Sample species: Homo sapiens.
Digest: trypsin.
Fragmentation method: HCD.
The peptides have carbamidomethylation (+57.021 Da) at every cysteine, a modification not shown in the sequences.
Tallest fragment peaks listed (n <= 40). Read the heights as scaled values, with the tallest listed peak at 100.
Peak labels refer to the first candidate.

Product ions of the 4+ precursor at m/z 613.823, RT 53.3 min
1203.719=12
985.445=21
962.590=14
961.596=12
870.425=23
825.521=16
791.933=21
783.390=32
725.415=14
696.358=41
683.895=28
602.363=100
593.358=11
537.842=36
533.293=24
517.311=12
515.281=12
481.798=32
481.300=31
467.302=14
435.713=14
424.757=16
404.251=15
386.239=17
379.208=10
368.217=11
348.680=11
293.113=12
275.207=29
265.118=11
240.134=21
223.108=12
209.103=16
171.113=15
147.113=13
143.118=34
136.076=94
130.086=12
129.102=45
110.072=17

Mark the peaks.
{"imm H": 110.072, "y1-H2O": 129.102, "y1-NH3": 130.086, "imm Y": 136.076, "a2": 143.118, "y1": 147.113, "b2": 171.113, "internal-AH": 209.103, "internal-YT": 265.118, "y2": 275.207, "internal-EY": 293.113, "y5^2": 348.680, "b7^2": 368.217, "b4": 379.208, "y3-H2O": 386.239, "y3": 404.251, "b8^2": 424.757, "y7^2": 435.713, "b9^2": 481.300, "b9^2 iso1": 481.798, "y4-H2O": 515.281, "y4": 533.293, "b10^2": 537.842, "b11-H2O^2": 593.358, "b11^2": 602.363, "b12^2": 683.895, "y5": 696.358, "b13-H2O^2": 725.415, "y6": 783.390, "b14^2": 791.933, "y7": 870.425, "b9": 961.596, "y8": 985.445, "b11": 1203.719}

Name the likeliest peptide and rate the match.
GLAHSIRLLLEYTDSSYEEKK
Reliability: 99%

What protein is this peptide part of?
Glutathione S-transferase Mu 2 (GSTM2, P28161), residues 12 to 32.

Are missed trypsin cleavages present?
Missed cleavages: 2; C-terminal to R7 and K20.

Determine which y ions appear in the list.
y1, y2, y3, y4, y5, y6, y7 and y8.